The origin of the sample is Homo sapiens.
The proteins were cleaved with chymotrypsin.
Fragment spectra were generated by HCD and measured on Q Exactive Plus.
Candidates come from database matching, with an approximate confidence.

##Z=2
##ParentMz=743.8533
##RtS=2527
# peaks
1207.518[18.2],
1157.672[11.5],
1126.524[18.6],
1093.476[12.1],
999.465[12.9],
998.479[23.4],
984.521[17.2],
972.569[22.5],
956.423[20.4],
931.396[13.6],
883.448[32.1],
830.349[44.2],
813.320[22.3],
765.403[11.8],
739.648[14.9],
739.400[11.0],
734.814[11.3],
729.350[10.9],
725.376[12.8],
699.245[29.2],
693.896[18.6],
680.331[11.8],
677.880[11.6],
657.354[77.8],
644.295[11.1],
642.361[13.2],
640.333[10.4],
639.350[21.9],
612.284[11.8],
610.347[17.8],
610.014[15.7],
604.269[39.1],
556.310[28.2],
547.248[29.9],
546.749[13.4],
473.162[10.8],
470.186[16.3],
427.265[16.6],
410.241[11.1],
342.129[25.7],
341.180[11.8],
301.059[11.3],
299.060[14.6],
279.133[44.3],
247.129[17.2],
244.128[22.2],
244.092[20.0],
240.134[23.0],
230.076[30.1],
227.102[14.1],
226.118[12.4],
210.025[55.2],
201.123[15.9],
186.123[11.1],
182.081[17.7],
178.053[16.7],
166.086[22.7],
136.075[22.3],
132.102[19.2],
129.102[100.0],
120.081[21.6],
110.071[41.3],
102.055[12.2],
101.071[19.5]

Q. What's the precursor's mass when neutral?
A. 1485.692 Da [(m/z − 1.00728) × 2].

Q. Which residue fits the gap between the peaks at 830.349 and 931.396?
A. Gap of 101.047 observed, consistent with residue mass 101.048 for threonine (T).

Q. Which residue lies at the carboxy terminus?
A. Leucine or isoleucine, L/I.

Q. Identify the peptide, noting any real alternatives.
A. KQGIETPEDQNDL, near certain, 99%

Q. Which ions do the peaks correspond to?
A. Imm-Q at 101.07; Imm-E at 102.06; y1+ at 132.10; b2-NH3+ at 240.13; y2+ at 247.13; int(PED) at 342.13; b4-NH3+ at 410.24; b4+ at 427.27; int(PEDQ) at 470.19; int(DQND) at 473.16; b5+ at 556.31; b11-NH3++ at 612.28; b6-H2O+ at 639.35; b6-NH3+ at 640.33; b6+ at 657.35; y7-NH3+ at 813.32; y7+ at 830.35; b8+ at 883.45; y8+ at 931.40; b9+ at 998.48; b10+ at 1126.52

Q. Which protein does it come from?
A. Splicing factor 1 (SF1, Q15637), residues 227 to 239.

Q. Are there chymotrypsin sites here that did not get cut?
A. No.